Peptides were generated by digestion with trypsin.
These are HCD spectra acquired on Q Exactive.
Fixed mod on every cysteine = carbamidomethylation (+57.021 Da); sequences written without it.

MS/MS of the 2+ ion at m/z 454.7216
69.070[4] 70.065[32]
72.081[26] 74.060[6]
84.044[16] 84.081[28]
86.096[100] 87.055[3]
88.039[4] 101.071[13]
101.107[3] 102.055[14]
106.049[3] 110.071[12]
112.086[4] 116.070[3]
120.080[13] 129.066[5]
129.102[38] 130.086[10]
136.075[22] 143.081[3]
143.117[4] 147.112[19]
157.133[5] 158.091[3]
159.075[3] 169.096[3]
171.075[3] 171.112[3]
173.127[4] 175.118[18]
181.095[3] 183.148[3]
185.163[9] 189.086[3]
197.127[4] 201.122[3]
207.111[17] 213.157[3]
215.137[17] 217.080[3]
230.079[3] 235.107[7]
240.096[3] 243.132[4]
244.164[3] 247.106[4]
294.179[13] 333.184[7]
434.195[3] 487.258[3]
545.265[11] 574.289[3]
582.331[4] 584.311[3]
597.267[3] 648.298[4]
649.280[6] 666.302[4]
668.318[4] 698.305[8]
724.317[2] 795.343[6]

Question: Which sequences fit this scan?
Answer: IEQEDFK
Estimated probability: 85%

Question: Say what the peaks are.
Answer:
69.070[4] [?] 70.065[32] [?]
72.081[26] [?] 74.060[6] [?]
84.044[16] [imm. E-H2O] 84.081[28] [imm. K-NH3]
86.096[100] [imm. L/I] 87.055[3] [?]
88.039[4] [imm. D] 101.071[13] [imm. Q]
101.107[3] [imm. K] 102.055[14] [imm. E]
106.049[3] [?] 110.071[12] [?]
112.086[4] [?] 116.070[3] [?]
120.080[13] [imm. F] 129.066[5] [?]
129.102[38] [y1-H2O] 130.086[10] [y1-NH3]
136.075[22] [?] 143.081[3] [?]
143.117[4] [?] 147.112[19] [y1]
157.133[5] [?] 158.091[3] [?]
159.075[3] [?] 169.096[3] [?]
171.075[3] [?] 171.112[3] [?]
173.127[4] [?] 175.118[18] [?]
181.095[3] [?] 183.148[3] [?]
185.163[9] [?] 189.086[3] [?]
197.127[4] [?] 201.122[3] [?]
207.111[17] [?] 213.157[3] [?]
215.137[17] [a2] 217.080[3] [?]
230.079[3] [?] 235.107[7] [?]
240.096[3] [?] 243.132[4] [b2]
244.164[3] [?] 247.106[4] [?]
294.179[13] [y2] 333.184[7] [?]
434.195[3] [?] 487.258[3] [?]
545.265[11] [?] 574.289[3] [?]
582.331[4] [?] 584.311[3] [?]
597.267[3] [?] 648.298[4] [y5-H2O]
649.280[6] [y5-NH3] 666.302[4] [y5]
668.318[4] [?] 698.305[8] [?]
724.317[2] [?] 795.343[6] [y6]